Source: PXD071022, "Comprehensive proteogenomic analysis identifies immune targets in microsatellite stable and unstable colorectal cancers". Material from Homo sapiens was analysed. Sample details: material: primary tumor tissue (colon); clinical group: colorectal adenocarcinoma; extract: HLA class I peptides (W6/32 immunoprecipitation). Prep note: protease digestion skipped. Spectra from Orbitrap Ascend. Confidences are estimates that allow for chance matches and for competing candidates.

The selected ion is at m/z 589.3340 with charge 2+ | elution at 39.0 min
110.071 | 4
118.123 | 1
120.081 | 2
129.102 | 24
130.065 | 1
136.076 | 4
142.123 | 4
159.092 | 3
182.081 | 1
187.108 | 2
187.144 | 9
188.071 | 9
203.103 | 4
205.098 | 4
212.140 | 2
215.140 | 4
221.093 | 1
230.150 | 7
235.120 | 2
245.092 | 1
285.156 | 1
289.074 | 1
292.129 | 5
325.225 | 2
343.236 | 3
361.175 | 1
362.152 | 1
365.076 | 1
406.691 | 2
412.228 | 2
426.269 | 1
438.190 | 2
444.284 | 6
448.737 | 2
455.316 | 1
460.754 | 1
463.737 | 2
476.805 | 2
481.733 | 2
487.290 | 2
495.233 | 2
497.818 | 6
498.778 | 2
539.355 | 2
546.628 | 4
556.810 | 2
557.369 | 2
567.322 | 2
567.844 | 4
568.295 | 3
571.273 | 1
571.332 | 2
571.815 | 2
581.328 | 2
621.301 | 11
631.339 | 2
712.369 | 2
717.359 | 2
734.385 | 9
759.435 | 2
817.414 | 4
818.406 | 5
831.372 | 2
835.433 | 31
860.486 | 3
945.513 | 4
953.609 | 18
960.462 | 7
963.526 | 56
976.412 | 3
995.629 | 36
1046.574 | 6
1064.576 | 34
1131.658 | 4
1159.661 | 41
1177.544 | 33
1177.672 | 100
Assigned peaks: y1 +W = 205.098, y2 +S = 292.129, y5 +KSN = 621.301, y6 +L = 734.385, y7 +T = 835.433, y8 +K = 963.526, y9 +T = 1064.576, b2 +IT = 215.140, b3 +K = 343.236, b4 +T = 444.284, b5 +L = 557.369, b9^2+ = 487.290, y6-NH3 = 717.359, y7-NH3 = 818.406, y8-H2O = 945.513, y9-H2O = 1046.574, b3-H2O = 325.225, b4-H2O = 426.269, b5-H2O = 539.355, a2 = 187.144, W immonium = 159.092
Assignment: ITKTLKSNSW
Assignment confidence: 0.99
Not ruled out: nothing close
Formula: C53H88N14O16 | Monoisotopic mass: 1176.6503 Da | Backbone bonds with an ion: 7 of 9 | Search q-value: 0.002 | Taxon: Homo sapiens | Neutral mass: 1176.653 Da